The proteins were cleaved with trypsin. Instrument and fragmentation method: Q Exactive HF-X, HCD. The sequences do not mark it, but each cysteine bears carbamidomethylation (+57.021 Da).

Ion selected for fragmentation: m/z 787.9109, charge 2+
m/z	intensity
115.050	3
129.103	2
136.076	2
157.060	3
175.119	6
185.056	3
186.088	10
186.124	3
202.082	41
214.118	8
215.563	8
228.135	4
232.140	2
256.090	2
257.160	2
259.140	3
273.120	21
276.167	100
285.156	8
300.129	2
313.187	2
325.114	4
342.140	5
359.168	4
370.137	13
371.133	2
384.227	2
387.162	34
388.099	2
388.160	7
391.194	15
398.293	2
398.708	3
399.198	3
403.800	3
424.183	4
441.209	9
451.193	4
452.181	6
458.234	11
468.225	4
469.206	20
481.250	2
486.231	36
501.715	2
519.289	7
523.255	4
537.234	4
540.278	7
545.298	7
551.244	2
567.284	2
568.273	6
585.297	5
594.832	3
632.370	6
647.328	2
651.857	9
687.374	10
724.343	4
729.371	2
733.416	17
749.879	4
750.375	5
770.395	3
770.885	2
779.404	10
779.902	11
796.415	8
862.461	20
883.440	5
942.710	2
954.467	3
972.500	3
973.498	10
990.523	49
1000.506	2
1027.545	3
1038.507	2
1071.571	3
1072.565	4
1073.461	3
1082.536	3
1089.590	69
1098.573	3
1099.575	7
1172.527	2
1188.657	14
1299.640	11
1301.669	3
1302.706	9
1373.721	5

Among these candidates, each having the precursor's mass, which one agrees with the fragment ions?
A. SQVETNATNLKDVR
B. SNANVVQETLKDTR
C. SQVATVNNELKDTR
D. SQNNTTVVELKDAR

Answer: B
Ion types: b and y; matched: 1 for A, 21 for B, 6 for C and 1 for D.

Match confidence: confident, 99%
Ions assigned: y1 = 175.119 | y2 = 276.167 | y3 = 391.194 | y4 = 519.289 | y5 = 632.370 | y6 = 733.416 | y7 = 862.461 | y8 = 990.523 | y9 = 1089.590 | y9^2 = 545.298 | y10 = 1188.657 | y10^2 = 594.832 | y11 = 1302.706 | y11^2 = 651.857 | y12^2 = 687.374 | b2 = 202.082 | b3 = 273.120 | b4 = 387.162 | b5 = 486.231 | b6 = 585.297 | b12 = 1299.640 | y2-17 = 259.140 | y8-18 = 972.500 | y8-17 = 973.498 | y9-18 = 1071.571 | y9-17 = 1072.565 | b2-17 = 185.056 | b3-17 = 256.090 | b4-17 = 370.137 | b5-18 = 468.225 | b5-17 = 469.206 | b6-18 = 567.284 | b6-17 = 568.273 | a4 = 359.168 | a5 = 458.234 | parent-17^2 = 779.404 | internal NA = 186.088 | internal NV-28 = 186.124 | internal NV = 214.118 | internal VQ = 228.135 | internal ANV = 285.156 | internal NAN = 300.129 | internal NVV = 313.187 | internal ANVV = 384.227 | internal NANV = 399.198 | parent-17^2 13C = 779.902